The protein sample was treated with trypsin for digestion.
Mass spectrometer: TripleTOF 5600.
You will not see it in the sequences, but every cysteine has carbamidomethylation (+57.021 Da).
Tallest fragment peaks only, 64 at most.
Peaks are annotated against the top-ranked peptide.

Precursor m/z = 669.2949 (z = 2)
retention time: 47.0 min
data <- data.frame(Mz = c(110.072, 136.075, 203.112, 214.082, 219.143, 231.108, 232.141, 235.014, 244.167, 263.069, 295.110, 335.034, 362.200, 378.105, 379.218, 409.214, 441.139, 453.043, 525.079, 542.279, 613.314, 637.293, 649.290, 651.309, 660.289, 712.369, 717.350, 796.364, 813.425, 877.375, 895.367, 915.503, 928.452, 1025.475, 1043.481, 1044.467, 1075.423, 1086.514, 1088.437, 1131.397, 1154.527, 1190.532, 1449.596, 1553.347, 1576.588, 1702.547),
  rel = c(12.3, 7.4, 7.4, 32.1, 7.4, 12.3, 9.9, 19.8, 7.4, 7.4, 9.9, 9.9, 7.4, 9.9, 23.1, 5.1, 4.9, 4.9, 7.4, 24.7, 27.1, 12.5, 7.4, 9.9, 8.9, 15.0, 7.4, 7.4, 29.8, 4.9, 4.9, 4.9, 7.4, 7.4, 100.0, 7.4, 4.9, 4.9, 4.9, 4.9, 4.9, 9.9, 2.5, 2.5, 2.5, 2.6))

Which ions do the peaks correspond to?
y2 = 232.141, y4 = 542.279, y5 = 613.314, y6 = 712.369, y7 = 813.425, y8 = 928.452, y9 = 1043.481, y10 = 1190.532, b2 = 295.110, y9-H2O = 1025.475, b9-H2O = 1088.437, prec-CH4SO^2 = 637.293, prec-H2O^2 = 660.289, int M[Oxidation]D = 263.069, immonium Y = 136.075

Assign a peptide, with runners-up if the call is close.
FM[Oxidation]DDTVAYFGR
Chance of being right: 99%

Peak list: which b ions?
b2.

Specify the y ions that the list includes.
y2, y4, y5, y6, y7, y8, y9 and y10.

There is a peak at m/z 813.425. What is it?
It is y7 at m/z 813.425: the last 7 residues (TVAYFGR), charge 1+.

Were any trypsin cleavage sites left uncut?
No site was missed.